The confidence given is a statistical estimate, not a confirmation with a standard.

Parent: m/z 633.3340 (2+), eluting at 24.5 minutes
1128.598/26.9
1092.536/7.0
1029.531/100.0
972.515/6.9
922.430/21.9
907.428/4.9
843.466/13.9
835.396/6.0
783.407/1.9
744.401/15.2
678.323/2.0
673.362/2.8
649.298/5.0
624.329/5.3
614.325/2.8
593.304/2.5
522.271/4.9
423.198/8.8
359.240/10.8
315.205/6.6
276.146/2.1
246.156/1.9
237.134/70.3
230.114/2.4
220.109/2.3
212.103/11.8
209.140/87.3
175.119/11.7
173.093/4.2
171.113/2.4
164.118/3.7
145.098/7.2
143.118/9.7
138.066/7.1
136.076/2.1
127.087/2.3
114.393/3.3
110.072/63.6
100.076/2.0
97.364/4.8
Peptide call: HVGEVAAQDLAR
Assignment confidence: confident, 99%
Modifications: none
Chemical formula: C53H88N18O18
Calculated mass: 1264.6524 Da
Share of listed intensity explained: 81%
Backbone bonds with an ion: 9 of 11
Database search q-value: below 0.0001
Taxon: Paracoccus denitrificans
Order not shown by the fragments: A7-D9
Identified fragments:
m/z 175.119: y(1)
m/z 246.156: y(2)
m/z 359.240: y(3)
m/z 673.362: y(6)
m/z 744.401: y(7)
m/z 843.466: y(8)
m/z 972.515: y(9)
m/z 1029.531: y(10)
m/z 1128.598: y(11)
m/z 237.134: b(2)
m/z 423.198: b(4)
m/z 522.271: b(5)
m/z 593.304: b(6)
m/z 907.428: b(9)
m/z 276.146: b(3)-H2O
m/z 209.140: a(2)
m/z 624.329: parent-H2O++
m/z 143.118: internal-VA-CO
m/z 171.113: internal-VA
m/z 110.072: H immonium

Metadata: The sample was obtained from Paracoccus denitrificans SD1. Enzyme used for proteolysis: trypsin. MS2 spectra: HCD, acquired on Orbitrap Exploris 480.